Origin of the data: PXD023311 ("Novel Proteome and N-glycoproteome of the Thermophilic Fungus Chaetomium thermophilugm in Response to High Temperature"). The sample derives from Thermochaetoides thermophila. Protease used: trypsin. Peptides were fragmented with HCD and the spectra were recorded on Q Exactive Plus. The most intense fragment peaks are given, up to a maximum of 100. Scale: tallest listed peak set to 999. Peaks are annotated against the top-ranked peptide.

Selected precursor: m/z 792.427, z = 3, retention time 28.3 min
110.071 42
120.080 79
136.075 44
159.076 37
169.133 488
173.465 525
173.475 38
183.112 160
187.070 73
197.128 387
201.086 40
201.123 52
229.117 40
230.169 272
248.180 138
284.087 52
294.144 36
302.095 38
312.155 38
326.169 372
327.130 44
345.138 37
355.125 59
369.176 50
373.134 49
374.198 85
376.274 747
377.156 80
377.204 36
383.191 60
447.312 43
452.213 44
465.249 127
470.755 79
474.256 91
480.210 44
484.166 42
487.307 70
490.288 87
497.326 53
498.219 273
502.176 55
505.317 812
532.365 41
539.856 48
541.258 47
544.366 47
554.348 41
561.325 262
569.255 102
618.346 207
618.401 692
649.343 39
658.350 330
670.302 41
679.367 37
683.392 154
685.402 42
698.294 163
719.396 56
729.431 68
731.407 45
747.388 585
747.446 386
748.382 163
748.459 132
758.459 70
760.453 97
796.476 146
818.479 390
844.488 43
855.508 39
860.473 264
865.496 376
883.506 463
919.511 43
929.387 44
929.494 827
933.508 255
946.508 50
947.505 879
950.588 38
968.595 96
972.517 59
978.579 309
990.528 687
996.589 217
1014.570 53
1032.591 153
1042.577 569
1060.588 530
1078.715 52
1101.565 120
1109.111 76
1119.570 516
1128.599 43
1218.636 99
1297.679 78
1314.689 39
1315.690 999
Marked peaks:
376.274 y1
505.317 y2
618.401 y3
747.446 y4
818.479 y5
933.508 y6
990.528 y7
1119.570 y8
1218.636 y9
1315.690 y10
658.350 y10^2
377.204 b1
490.288 b2
561.325 b3
618.346 b4
747.388 b5
860.473 b6
947.505 b7
1060.588 b8
487.307 y2-18
729.431 y4-18
972.517 y7-18
1101.565 y8-18
1297.679 y10-18
649.343 y10-18^2
497.326 b3-64
554.348 b4-64
683.392 b5-64
796.476 b6-64
883.506 b7-64
929.494 b7-18
996.589 b8-64
1042.577 b8-18
719.396 a5
919.511 a7
1032.591 a8
159.076 GE-28 internal
169.133 PV-28 internal
183.112 LS-18 internal
187.070 GE internal
197.128 PV internal
201.086 AE internal
201.123 LS internal
229.117 VE internal
284.087 EGD-18 internal
302.095 EGD internal
326.169 PVE internal
373.134 EGDA internal
383.191 PVEG internal
498.219 PVEGD internal
569.255 PVEGDA internal
230.169 intact tag
Best candidate: (tmt)-M(ox)LAGELSIPVEGDAELEK(tmt)
Confidence: 99%
Monoisotopic mass: 2374.2707 Da; Intensity explained: 78%; Bonds covered: 17 of 17; Stretches of unproven order: none